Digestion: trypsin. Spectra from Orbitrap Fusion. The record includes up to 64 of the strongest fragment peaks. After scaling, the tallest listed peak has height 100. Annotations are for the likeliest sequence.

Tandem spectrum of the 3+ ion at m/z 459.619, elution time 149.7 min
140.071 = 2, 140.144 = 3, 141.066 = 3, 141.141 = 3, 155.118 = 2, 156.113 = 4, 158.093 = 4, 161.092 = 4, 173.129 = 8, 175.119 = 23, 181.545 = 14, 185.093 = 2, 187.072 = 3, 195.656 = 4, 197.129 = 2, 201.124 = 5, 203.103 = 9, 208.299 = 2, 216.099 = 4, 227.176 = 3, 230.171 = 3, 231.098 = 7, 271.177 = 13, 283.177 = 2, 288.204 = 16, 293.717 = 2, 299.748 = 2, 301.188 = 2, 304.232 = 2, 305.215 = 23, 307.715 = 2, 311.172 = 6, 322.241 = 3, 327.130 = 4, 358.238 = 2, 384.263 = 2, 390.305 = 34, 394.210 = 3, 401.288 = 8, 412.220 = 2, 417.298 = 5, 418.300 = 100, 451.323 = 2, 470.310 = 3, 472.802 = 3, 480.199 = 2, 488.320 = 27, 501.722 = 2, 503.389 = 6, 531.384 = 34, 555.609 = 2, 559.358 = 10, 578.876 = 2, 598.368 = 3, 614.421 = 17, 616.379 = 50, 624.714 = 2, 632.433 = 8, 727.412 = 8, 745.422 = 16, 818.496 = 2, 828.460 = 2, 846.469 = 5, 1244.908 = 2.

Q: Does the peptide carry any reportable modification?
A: Yes. Modification(s): a TMTpro tag on the N-terminus.

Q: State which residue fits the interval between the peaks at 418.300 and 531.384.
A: It works out to 113.084, which fits leucine or isoleucine (L/I) (residue mass 113.084).

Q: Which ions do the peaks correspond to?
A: 158.093 = y1-NH3 | 173.129 = SI-CO internal | 175.119 = y1 | 187.072 = EG internal | 201.124 = SI internal | 203.103 = TE-CO internal | 216.099 = GAS internal | 227.176 = IL internal | 231.098 = TE internal | 271.177 = y2-NH3 | 288.204 = y2 | 305.215 = cleaved tag | 384.263 = y3-NH3 | 390.305 = a1 | 401.288 = y3 | 418.300 = b1 | 470.310 = y4-H2O | 488.320 = y4 | 503.389 = a2 | 531.384 = b2 | 559.358 = y5 | 598.368 = y6-H2O | 614.421 = b3-H2O | 616.379 = y6 | 632.433 = b3 | 727.412 = y7-H2O | 745.422 = y7 | 818.496 = b5 | 828.460 = y8-H2O | 846.469 = y8

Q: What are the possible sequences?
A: [+304.2071]-IITEGASILR
Assignment confidence: confident

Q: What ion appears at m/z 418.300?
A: That peak, m/z 418.300, is b1: the first residue (I), charge 1+.

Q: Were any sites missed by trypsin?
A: Zero missed sites.

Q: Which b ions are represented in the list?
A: b1, b2, b3 and b5.

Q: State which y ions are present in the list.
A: y1, y2, y3, y4, y5, y6, y7 and y8.